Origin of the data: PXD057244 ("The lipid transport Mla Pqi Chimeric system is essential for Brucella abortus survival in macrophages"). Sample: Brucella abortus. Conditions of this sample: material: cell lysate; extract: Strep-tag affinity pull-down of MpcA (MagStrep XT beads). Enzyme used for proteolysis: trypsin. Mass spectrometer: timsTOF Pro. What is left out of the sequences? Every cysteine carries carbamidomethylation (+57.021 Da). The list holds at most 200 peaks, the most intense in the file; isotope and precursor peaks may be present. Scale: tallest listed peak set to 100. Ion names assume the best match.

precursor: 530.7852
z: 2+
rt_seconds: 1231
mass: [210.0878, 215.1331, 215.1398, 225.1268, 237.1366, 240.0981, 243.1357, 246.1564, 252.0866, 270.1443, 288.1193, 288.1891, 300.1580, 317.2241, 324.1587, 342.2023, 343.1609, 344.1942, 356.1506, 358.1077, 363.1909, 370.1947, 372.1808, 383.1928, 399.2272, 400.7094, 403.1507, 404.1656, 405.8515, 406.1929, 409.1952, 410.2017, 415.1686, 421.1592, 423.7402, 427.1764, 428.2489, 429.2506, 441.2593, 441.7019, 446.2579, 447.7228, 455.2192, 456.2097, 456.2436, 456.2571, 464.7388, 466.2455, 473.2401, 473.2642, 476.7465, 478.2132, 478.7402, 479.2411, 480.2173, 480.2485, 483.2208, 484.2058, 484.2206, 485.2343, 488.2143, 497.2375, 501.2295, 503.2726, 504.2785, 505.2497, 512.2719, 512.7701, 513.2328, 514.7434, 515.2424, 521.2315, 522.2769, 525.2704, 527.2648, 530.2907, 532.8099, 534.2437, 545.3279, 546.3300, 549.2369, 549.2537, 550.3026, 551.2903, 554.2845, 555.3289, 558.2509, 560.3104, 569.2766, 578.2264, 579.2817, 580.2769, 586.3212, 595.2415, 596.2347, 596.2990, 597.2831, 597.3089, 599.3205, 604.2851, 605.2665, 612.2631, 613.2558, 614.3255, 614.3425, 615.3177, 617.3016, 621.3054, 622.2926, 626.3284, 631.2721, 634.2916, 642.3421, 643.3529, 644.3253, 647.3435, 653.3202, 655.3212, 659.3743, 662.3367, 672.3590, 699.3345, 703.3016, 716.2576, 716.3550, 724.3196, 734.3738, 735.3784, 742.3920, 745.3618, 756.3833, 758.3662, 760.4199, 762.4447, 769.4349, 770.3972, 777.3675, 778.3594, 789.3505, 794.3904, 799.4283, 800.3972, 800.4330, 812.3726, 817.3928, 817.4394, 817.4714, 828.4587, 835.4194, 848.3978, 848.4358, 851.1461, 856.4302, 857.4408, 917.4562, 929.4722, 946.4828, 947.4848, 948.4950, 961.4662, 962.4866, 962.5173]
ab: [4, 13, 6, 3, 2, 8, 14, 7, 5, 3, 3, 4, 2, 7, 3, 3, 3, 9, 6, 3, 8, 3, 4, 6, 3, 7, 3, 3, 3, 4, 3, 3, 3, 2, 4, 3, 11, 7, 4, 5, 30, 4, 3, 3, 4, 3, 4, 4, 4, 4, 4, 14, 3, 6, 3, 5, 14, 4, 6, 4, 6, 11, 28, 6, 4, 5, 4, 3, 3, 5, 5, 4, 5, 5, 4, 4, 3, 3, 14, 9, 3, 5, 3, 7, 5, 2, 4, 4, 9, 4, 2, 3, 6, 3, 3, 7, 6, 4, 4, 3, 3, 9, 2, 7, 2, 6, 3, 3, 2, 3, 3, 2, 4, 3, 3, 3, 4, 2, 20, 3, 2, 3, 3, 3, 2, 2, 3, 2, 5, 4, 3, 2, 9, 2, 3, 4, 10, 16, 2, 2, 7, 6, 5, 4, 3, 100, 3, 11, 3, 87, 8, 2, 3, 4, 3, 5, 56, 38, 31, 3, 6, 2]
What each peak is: a2 (215.1398), b2-H2O (225.1268), b2 (243.1357), int EGT (288.1193), b3 (300.1580), y3 (317.2241), int VEL (342.2023), int NVE (343.1609), b4-H2O (383.1928), y8-NH3²⁺ (400.7094), y4-H2O (428.2489), y4-H2O 13C (429.2506), y4 (446.2579), int NVEL (456.2436), y9-H2O²⁺ (464.7388), b5-H2O (497.2375), precursor²⁺ (530.2907), y5 (545.3279), y5 13C (546.3300), a6 (586.3212), b6-H2O (596.2990), b6-NH3 (597.2831), b6 (614.3255), y6-NH3 (642.3421), y6 (659.3743), y7 (760.4199), y8-H2O (799.4283), y8-H2O 13C (800.4330), y8 (817.4394), b8 (856.4302), b8 13C (857.4408), y9-NH3 (929.4722), y9 (946.4828), y9 13C (947.4848), y9 13C2 (948.4950)
Top hit: LEGTNVELGK with an M+1 precursor
How sure: probable
Modifications: none; Bond coverage: 8 of 9; Observed mass: 1059.556 Da (M+1 peak); Residues whose order the peaks leave open: G9-K10